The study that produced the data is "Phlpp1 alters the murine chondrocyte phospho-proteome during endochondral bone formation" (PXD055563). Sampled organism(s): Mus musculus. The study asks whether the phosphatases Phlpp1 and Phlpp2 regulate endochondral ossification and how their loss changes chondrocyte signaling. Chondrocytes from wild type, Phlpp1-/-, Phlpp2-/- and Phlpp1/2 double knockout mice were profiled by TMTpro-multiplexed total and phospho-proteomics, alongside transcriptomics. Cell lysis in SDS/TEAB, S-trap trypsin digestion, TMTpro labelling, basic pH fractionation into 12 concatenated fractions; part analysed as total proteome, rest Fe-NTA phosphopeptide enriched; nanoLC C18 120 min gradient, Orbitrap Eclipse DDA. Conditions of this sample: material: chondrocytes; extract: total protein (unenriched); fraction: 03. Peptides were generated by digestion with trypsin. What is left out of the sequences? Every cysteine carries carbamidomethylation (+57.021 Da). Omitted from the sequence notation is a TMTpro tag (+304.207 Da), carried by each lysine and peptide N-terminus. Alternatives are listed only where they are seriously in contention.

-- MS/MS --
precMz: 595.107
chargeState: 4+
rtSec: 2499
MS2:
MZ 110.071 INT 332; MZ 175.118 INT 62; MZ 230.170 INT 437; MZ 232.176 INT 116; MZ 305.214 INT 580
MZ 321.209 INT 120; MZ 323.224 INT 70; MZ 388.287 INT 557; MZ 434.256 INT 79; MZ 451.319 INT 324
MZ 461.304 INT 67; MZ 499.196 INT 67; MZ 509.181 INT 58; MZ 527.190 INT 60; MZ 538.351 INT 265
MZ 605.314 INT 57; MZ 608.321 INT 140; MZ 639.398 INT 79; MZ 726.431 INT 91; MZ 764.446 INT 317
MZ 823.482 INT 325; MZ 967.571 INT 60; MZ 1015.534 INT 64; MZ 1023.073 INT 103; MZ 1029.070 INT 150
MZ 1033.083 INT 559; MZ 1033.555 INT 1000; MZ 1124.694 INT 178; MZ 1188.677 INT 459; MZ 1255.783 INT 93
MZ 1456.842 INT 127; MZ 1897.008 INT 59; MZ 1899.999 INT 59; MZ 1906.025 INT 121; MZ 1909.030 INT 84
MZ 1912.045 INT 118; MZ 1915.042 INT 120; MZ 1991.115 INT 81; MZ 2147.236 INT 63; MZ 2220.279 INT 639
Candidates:
1. EKGEEKPESK | 90%
Elemental formula: C80[13C]28H181N17[15N]8O32; Backbone bonds with an ion: 4 of 9; Protein: Protein CASC3 (Casc3, Q8K3W3); Order not fixed by the main ion series: K2-K6, P7-E8
Fragment matches:
451.319,y1
538.351,y2
764.446,y4
434.256,b1
305.214,tag ion